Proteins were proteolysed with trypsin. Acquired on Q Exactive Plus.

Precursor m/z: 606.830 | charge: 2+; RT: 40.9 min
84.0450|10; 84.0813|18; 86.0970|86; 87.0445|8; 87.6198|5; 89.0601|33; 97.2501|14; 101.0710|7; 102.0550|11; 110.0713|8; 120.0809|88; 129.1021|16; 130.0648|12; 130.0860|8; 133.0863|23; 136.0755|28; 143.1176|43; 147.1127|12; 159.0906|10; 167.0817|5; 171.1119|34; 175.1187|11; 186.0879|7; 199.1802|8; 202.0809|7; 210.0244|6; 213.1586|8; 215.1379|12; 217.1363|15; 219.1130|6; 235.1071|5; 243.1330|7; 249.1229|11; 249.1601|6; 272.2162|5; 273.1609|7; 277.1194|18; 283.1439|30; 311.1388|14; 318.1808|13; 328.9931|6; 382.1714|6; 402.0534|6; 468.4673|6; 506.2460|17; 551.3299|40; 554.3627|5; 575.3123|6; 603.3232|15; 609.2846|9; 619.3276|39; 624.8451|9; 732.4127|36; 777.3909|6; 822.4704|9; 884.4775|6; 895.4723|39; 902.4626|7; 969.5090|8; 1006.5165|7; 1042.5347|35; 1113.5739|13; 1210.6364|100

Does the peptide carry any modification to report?
Modifications to report: none.

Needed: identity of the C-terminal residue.
K (lysine).

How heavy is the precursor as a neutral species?
(m/z − 1.00728) × 2 = 1211.645 Da.

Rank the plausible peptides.
VAFYILTEEK (99%)

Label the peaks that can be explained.
ion	m/z
immonium E-H2O	84.0450
immonium K-NH3	84.0813
immonium L/I	86.0970
immonium E	102.0550
immonium F	120.0809
y1-H2O	129.1021
y1-NH3	130.0860
immonium Y	136.0755
a2	143.1176
y1	147.1127
b2	171.1119
int(LT)	215.1379
int(AF)	219.1130
int(FY-CO)	283.1439
int(FY)	311.1388
b3	318.1808
y4	506.2460
y5	619.3276
y6	732.4127
y7	895.4723
y8	1042.5347
y9	1113.5739

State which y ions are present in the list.
y1, y4, y5, y6, y7, y8 and y9.